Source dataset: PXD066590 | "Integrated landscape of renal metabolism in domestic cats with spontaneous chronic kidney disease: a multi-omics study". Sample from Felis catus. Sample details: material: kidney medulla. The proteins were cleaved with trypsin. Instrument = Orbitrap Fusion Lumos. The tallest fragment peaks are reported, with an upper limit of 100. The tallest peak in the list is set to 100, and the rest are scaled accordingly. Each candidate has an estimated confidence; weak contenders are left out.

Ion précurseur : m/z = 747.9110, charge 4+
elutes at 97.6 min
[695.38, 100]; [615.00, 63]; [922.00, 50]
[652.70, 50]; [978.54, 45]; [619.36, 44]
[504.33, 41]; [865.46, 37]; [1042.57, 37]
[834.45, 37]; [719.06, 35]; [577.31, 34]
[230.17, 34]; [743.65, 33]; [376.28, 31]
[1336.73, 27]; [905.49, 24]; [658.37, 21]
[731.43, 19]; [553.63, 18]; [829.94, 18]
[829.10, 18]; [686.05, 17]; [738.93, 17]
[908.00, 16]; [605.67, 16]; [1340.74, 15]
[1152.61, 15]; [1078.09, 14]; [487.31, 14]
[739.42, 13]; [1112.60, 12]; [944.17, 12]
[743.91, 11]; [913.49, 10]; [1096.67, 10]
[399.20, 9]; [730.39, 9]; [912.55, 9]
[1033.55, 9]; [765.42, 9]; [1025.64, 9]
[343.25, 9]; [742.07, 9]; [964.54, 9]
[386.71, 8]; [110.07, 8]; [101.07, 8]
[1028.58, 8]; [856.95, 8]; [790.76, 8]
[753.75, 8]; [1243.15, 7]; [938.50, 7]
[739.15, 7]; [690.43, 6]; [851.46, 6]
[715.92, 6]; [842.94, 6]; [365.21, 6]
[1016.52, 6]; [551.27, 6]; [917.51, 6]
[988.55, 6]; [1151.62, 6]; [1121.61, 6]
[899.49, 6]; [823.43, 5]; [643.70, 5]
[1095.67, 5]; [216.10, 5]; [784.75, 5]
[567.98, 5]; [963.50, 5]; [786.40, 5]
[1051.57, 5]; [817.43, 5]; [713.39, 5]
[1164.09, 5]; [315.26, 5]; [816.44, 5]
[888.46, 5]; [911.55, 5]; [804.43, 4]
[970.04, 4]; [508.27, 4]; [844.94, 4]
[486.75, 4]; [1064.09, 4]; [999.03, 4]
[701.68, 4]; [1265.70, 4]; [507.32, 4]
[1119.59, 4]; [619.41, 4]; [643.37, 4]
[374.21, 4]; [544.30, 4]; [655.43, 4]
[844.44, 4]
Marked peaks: 376.28: y1 +K[+229.1629] | 504.33: y2 +Q | 619.36: y3 +D | 374.21: y4 2+ +Q | 834.45: y5 +S | 905.49: y6 +A | 1033.55: y7 +Q | 730.39: y11 2+ | 643.37: b3 +[+229.1629]-ERQ | 386.71: b4 2+ +E | 486.75: b6 2+ +AE | 551.27: b7 2+ +E | 765.42: b9 2+ +AK[+229.1629] | 829.94: b10 2+ +E | 553.63: b10 3+ | 865.46: b11 2+ +A | 577.31: b11 3+ | 922.00: b12 2+ +L | 615.00: b12 3+ | 978.54: b13 2+ +L | 652.70: b13 3+ | 1042.57: b14 2+ +Q | 695.38: b14 3+ | 1078.09: b15 2+ +A | 719.06: b15 3+ | 1121.61: b16 2+ +S | 790.76: b17 3+ +Q | 1243.15: b18 2+ +D | 829.10: b18 3+ | 487.31: y2-NH3 | 365.21: y4-H2O 2+ | 816.44: y5-H2O | 817.43: y5-NH3 | 888.46: y6-NH3 | 1016.52: y7-NH3 | 508.27: y7-H2O 2+ | 856.95: b11-NH3 2+ | 913.49: b12-NH3 2+ | 970.04: b13-NH3 2+ | 1112.60: b16-H2O 2+ | 743.65: precursor-NH3 4+ | 216.10: internal-SQ | 101.07: immonium Q | 230.17: tag ion | 743.91: precursor-NH3 4+ M+1
First choice: [+229.1629]-ERQEAEEAK[+229.1629]EALLQASQDQK[+229.1629] (98%)
PTMs: a TMT 6/10/11-plex tag on the N-terminus, a TMT 6/10/11-plex tag on K9 and a TMT 6/10/11-plex tag on K20 | Formula: C118[13C]12H217N32[15N]3O44 | Theoretical neutral mass: 2987.6132 Da | Mass error: +0.6 ppm | Share of listed intensity explained: 68% | Backbone bonds with an ion: 15 of 19 | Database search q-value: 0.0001 | Protein: FERM domain-containing protein (MSN, A0ABI7X2K5) | Organism: Felis catus | Precursor neutral mass: 2987.615 Da